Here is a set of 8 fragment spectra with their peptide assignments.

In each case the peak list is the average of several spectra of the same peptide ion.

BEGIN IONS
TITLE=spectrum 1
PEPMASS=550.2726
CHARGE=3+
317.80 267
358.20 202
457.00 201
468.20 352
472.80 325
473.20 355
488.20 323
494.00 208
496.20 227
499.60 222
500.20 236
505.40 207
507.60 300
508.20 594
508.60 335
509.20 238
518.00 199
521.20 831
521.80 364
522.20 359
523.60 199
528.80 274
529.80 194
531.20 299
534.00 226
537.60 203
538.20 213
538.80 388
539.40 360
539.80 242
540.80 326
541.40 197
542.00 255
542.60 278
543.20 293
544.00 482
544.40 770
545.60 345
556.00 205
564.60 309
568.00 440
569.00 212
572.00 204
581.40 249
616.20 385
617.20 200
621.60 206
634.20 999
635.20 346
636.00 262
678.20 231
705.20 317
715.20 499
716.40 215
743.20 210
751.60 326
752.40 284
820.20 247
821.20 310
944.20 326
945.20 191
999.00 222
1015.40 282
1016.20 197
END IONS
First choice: MNLEQVNDAINLM[Oxidation]K (firm)
Theoretical neutral mass: 1647.7960 Da
Explained intensity: 43%
Ion assignments:
- y5++, 317.80
- y8++, 468.20
- b8++, 473.20
- b4+, 488.20
- b9++, 508.20
- y4+, 521.20
- parent-H2O+++, 544.40
- b10++, 564.60
- y10++, 581.40
- b5+ or y5-H2O+, 616.20
- b11++, 621.60
- y5+, 634.20
- y5+ M+1, 635.20
- b12++, 678.20
- y6+, 705.20
- b6+, 715.20
- b13++, 751.60
- y7+, 820.20
- b8+, 944.20
- b8+ M+1, 945.20
- b9+, 1015.40

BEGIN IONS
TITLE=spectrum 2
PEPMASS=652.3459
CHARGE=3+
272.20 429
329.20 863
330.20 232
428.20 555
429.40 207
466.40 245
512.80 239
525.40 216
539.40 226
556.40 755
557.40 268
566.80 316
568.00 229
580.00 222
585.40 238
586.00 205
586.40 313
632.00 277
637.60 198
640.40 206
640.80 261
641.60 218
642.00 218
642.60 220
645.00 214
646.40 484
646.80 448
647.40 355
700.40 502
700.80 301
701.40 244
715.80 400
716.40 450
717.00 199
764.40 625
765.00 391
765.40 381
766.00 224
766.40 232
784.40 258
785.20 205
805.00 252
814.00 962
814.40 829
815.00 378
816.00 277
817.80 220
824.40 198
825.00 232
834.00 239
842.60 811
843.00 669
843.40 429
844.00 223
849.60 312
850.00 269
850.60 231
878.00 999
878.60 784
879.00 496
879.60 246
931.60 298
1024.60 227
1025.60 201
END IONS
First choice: AEGPAVEKLEFEVQVGPR (firm)
Theoretical neutral mass: 1954.0160 Da
Explained intensity: 47%
Ion assignments:
- y2+, 272.20
- y3+, 329.20
- y4+, 428.20
- y4+ M+1, 429.40
- y8++, 466.40
- b10++, 512.80
- b6+, 525.40
- y5-NH3+, 539.40
- y5+, 556.40
- y5+ M+1, 557.40
- y15+++, 566.80
- b11++, 586.40
- parent-H2O+++, 646.40
- b13++, 700.40
- y12++, 715.80
- b14++ or b8-H2O+, 764.40
- y7+, 784.40
- b15-H2O++, 805.00
- b15++, 814.00
- b16++, 842.60
- y15++, 849.60
- y16++, 878.00
- y8+, 931.60
- b10+, 1024.60

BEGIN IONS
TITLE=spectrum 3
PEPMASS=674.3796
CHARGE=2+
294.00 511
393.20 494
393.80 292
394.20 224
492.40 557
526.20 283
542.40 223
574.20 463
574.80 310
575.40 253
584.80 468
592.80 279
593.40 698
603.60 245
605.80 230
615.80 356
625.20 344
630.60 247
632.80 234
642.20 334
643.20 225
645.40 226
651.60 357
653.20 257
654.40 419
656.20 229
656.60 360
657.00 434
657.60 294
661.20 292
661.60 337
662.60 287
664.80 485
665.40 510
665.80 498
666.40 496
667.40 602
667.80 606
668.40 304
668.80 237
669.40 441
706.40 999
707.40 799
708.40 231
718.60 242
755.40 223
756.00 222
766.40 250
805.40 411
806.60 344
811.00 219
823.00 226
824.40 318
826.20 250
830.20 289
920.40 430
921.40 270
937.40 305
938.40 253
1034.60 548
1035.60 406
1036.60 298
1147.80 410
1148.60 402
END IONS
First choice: AEINDVLTVVFK (firm)
Theoretical neutral mass: 1346.7446 Da
Explained intensity: 32%
Ion assignments:
- y2+, 294.00
- y3+, 393.20
- y4+, 492.40
- b5-NH3+, 526.20
- y10++, 574.20
- y5+, 593.40
- b6+, 642.20
- parent-H2O++, 665.40
- y6+, 706.40
- b7+, 755.40
- y7+, 805.40
- y8+, 920.40
- y8+ M+1, 921.40
- y9+, 1034.60
- y9+ M+1, 1035.60
- y10+, 1147.80

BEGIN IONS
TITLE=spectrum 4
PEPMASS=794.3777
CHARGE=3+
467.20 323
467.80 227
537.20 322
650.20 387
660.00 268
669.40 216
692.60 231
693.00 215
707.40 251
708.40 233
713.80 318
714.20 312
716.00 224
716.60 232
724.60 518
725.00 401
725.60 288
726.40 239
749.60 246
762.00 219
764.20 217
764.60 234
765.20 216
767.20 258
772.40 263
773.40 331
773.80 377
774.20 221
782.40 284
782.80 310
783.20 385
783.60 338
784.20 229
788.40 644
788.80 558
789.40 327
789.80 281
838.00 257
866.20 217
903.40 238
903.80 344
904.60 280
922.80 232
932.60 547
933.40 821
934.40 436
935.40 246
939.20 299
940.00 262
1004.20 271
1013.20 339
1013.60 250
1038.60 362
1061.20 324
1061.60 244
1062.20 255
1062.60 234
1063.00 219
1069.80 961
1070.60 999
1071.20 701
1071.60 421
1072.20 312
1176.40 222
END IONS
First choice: IEDM[Oxidation]AMM[Oxidation]THLNEPSVLYNLK (good) / IEDM[Oxidation]AM[Oxidation]MTHLNEPSVLYNLK (speculative)
These differ only in where the modification sits.
Theoretical neutral mass: 2380.1113 Da
Explained intensity: 33%
Ion assignments for the first candidate:
- y4+, 537.20
- y5+, 650.20
- y12++, 714.20
- b12++, 724.60
- y13++ or b13-H2O++, 764.20
- b13++, 773.80
- parent-H2O+++, 788.40
- y14++, 838.00
- b15++, 866.20
- y15++, 903.80
- b16++, 922.80
- y8+, 933.40
- y8+ M+1, 934.40
- y16++, 939.20
- b17++ or y17-NH3++, 1004.20
- b18++, 1061.60
- y18++, 1069.80
- y10+, 1176.40

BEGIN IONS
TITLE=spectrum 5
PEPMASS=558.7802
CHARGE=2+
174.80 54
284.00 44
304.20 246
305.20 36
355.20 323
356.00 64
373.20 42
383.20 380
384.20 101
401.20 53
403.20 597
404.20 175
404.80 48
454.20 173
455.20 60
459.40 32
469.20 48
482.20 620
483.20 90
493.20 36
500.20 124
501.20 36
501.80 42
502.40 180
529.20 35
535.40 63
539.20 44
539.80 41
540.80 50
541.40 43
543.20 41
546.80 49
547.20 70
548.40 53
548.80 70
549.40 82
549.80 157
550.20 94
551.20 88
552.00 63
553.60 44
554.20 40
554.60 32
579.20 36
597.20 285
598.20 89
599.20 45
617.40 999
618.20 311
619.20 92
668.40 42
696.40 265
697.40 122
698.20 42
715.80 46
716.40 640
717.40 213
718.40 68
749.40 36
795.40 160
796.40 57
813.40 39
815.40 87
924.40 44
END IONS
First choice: EGDVVDVVER (firm)
Theoretical neutral mass: 1115.5459 Da
Explained intensity: 69%
Ion assignments:
- b3-H2O+, 284.00
- y2+, 304.20
- a4+, 373.20
- b4-H2O+, 383.20
- b4-H2O+ M+1, 384.20
- b4+, 401.20
- y3+, 403.20
- y3+ M+1, 404.20
- b5-H2O+, 482.20
- b5-H2O+ M+1, 483.20
- b5+, 500.20
- b5+ M+1, 501.20
- y4+, 502.40
- parent-H2O++, 549.80
- b6-H2O+, 597.20
- b6-H2O+ M+1, 598.20
- y5+, 617.40
- b7-H2O+, 696.40
- b7-H2O+ M+1, 697.40
- y6+, 716.40
- y6+ M+1, 717.40
- b8-H2O+, 795.40
- b8-H2O+ M+1, 796.40
- b8+, 813.40
- y7+, 815.40
- b9-H2O+, 924.40

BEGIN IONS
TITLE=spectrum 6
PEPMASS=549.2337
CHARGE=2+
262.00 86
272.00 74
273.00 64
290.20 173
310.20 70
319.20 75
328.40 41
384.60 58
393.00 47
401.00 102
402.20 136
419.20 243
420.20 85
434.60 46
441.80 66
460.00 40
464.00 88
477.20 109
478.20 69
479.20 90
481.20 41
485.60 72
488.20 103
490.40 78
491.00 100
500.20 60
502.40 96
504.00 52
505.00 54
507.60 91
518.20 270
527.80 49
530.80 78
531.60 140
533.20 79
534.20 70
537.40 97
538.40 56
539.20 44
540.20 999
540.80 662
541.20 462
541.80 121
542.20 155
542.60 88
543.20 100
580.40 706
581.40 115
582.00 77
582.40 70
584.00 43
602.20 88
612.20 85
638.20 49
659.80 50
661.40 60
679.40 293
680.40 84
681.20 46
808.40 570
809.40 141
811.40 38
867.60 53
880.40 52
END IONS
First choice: C[Carbamidomethyl]EEVTC[Carbamidomethyl]TAK (firm)
Theoretical neutral mass: 1096.4529 Da
Explained intensity: 47%
Ion assignments:
- b2+, 290.20
- y3+, 319.20
- b3+, 419.20
- b3+ M+1, 420.20
- y4+, 479.20
- b4-H2O+, 500.20
- b4+, 518.20
- parent-H2O++, 540.20
- y5+, 580.40
- y5+ M+1, 581.40
- y6-H2O+, 661.40
- y6+, 679.40
- y6+ M+1, 680.40
- y7+, 808.40
- y7+ M+1, 809.40
- b7+, 880.40

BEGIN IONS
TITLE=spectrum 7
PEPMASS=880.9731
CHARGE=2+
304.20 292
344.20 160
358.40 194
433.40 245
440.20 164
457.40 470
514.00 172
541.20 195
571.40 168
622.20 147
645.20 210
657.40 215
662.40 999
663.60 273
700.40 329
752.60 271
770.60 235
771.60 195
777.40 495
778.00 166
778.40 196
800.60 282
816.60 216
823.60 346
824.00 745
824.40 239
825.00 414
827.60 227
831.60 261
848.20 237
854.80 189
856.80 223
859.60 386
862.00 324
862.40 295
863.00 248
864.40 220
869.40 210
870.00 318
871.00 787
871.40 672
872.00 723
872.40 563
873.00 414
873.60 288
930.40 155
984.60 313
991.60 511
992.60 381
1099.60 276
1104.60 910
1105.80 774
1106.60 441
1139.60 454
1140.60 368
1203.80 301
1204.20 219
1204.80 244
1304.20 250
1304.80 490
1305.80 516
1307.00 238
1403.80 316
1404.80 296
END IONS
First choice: DGGKVTVITLDTKEER (firm)
Theoretical neutral mass: 1759.9316 Da
Explained intensity: 40%
Ion assignments:
- y2+, 304.20
- b4+, 358.40
- y3+, 433.40
- b5-NH3+, 440.20
- b5+, 457.40
- b6-NH3+, 541.20
- b7+, 657.40
- y5+, 662.40
- y5+ M+1, 663.60
- b8-H2O+, 752.60
- b8+, 770.60
- y6+, 777.40
- y15++, 823.60
- b9+, 871.40
- b10+, 984.60
- y8+, 991.60
- y8+ M+1, 992.60
- b11+, 1099.60
- y9+, 1104.60
- y10+, 1203.80
- y11+, 1304.80
- y12+, 1403.80
- y12+ M+1, 1404.80

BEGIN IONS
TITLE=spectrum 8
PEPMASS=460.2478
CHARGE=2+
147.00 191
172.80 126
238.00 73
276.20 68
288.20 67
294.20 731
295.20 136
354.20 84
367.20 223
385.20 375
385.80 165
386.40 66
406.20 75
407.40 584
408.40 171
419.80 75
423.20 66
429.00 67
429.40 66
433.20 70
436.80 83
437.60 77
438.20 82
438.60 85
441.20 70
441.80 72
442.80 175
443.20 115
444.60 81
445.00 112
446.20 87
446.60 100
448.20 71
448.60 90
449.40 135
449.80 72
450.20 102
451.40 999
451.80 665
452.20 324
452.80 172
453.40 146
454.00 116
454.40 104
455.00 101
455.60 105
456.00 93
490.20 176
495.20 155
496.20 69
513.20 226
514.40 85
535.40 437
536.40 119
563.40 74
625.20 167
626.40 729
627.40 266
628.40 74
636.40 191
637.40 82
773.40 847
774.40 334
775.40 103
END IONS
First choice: Q[Gln->pyro-Glu]TATQLFK (firm)
Theoretical neutral mass: 918.4811 Da
Explained intensity: 57%
Ion assignments:
- y1+, 147.00
- y2-H2O+, 276.20
- y2+, 294.20
- y6++, 354.20
- b4-H2O+, 367.20
- b4+, 385.20
- y3+, 407.40
- y3+ M+1, 408.40
- parent-H2O++, 451.40
- b5-H2O+, 495.20
- b5+, 513.20
- y4+, 535.40
- y4+ M+1, 536.40
- b6+, 626.40
- b6+ M+1, 627.40
- y5+, 636.40
- y5+ M+1, 637.40
- b7+, 773.40
- b7+ M+1, 774.40

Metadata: The sample comes from Danio rerio. The fragments were produced by CID. MS2 resolution: low (0.5 m/z tolerance).